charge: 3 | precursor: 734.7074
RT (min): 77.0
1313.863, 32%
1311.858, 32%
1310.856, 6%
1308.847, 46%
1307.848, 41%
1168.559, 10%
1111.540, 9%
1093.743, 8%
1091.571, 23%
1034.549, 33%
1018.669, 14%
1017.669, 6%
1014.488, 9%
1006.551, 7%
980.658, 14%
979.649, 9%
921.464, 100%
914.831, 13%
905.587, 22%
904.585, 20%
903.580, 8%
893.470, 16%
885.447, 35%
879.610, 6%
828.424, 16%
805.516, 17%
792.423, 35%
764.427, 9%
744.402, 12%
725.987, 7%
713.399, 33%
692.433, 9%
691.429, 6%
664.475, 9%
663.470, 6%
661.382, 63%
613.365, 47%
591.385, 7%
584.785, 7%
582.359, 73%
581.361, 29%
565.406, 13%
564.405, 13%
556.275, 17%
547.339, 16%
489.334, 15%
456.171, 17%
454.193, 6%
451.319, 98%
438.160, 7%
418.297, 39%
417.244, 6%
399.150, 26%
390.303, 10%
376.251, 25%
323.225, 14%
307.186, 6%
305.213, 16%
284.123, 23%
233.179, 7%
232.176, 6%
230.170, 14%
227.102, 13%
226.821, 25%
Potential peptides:
1) (tmtpro)-LENMEIGPEGDMMK(tmtpro), probability 99%
Modified residues: a TMTpro tag on the N-terminus and a TMTpro tag on K14 | Chemical formula: C81[13C]14H158N18[15N]4O30S3 | Cleavages seen: 13 of 13 | Protein: Valine--tRNA ligase (valS, Q6MQK8) | Protein positions: 792-805 | Measured neutral mass: 2201.100 Da | Order taken from the database: none
Peaks accounted for: 227.102 int. PE; 284.123 int. GPE; 305.213 cleaved tag; 390.303 a1; 399.150 int. PEGD; 418.297 b1; 451.319 y1; 547.339 b2; 556.275 y7^2; 582.359 y2; 584.785 y8^2; 661.382 b3; 713.399 y3; 764.427 a4; 792.423 b4; 828.424 y4; 885.447 y5; 893.470 a5; 921.464 b5; 1006.551 a6; 1014.488 y6; 1034.549 b6; 1091.571 b7; 1111.540 y7; 1168.559 y8

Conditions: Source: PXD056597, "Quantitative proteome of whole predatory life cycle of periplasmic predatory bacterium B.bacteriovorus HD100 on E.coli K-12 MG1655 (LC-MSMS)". The sample was obtained from Bdellovibrio bacteriovorus HD100. Recorded for this sample: strain: HD100 and K-12 MG1655; material: cell pellet; genotype: wild type; medium: Ca/HEPES buffer. Digestion enzyme: trypsin. Instrument of acquisition: Orbitrap Fusion Lumos.